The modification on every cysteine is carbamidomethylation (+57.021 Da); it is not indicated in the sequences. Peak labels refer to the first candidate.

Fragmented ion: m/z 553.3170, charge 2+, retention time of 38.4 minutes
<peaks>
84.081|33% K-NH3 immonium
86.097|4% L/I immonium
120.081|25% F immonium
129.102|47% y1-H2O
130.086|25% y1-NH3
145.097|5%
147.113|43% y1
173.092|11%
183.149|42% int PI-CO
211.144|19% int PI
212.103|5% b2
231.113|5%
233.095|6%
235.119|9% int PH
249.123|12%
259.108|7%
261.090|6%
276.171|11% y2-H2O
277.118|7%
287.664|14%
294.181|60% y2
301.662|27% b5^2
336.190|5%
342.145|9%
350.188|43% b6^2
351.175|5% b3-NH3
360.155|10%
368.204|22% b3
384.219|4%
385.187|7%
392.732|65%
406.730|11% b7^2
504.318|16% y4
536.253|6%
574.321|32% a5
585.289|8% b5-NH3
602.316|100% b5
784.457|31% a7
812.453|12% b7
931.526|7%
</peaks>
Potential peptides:
  PNRPHPIFK, probability 99%
Molecular formula: C52H80N16O11; Calculated mass: 1104.6192 Da; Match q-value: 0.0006; Protein: CTP synthase (pyrG, P65923); Position in protein: 515-523; Taxon: Staphylococcus aureus; Measured neutral mass: 1104.619 Da; Order not fixed by the main ion series: P1-N2, P4-H5

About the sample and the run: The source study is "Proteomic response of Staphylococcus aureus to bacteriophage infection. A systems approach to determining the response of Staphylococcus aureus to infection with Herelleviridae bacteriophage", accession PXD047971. The sample comes from Staphylococcus aureus. Sample conditions: strain: SA191REV (sequence type 239); material: cells; medium: LB. Proteolysis: trypsin. Mass spectrometer: Q Exactive HF.